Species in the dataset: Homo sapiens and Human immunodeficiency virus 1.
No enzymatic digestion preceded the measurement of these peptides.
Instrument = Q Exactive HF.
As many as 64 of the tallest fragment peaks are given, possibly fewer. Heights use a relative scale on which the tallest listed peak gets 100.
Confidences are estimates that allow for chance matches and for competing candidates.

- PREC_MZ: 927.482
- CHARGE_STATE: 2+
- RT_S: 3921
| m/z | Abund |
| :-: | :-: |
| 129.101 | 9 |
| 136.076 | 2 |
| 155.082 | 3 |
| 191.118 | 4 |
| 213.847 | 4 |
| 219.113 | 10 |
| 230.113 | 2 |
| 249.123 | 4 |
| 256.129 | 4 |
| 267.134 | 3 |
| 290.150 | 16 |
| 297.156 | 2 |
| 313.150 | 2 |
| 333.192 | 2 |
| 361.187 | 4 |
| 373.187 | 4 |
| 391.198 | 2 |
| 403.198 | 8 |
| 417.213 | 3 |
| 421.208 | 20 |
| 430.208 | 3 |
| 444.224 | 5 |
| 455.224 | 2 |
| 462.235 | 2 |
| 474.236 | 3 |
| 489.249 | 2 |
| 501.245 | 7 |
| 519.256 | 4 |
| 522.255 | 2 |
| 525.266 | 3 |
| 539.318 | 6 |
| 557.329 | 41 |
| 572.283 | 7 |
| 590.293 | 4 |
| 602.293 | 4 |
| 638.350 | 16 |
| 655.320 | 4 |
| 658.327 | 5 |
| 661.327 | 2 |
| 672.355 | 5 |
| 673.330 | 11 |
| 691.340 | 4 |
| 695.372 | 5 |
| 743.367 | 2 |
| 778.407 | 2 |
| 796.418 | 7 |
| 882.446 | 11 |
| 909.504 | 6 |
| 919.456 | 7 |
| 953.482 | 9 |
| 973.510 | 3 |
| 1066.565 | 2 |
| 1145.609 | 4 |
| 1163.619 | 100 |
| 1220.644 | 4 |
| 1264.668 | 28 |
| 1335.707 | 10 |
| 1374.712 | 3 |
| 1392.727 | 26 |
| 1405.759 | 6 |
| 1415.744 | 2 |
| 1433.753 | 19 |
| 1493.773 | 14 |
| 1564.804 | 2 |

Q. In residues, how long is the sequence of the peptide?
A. The peptide has 19 residues.

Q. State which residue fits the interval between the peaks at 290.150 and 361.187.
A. Between the peaks lies a gap of 71.037, matching alanine (A), for which the residue mass is 71.037.

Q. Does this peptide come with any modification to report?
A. No reportable modification.

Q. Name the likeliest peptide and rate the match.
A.
- FAAATGATPIAGRFTPGTF - high

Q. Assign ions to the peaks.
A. 155.082 (PG internal), 191.118 (a2), 219.113 (b2), 230.113 (ATG internal), 249.123 (y2-H2O), 256.129 (TPG internal), 267.134 (y2), 290.150 (b3), 333.192 (a4), 361.187 (b4), 403.198 (y4-H2O), 421.208 (y4), 444.224 (b5-H2O), 462.235 (b5), 501.245 (b6-H2O), 519.256 (b6), 522.255 (y5), 572.283 (b7-H2O), 590.293 (b7), 673.330 (b8-H2O), 691.340 (b8), 882.446 (y8), 953.482 (y9), 1066.565 (y10), 1145.609 (y11-H2O), 1163.619 (y11), 1264.668 (y12), 1335.707 (y13), 1374.712 (y14-H2O), 1392.727 (y14), 1405.759 (a15), 1415.744 (b15-H2O), 1433.753 (b15), 1493.773 (y15), 1564.804 (y16)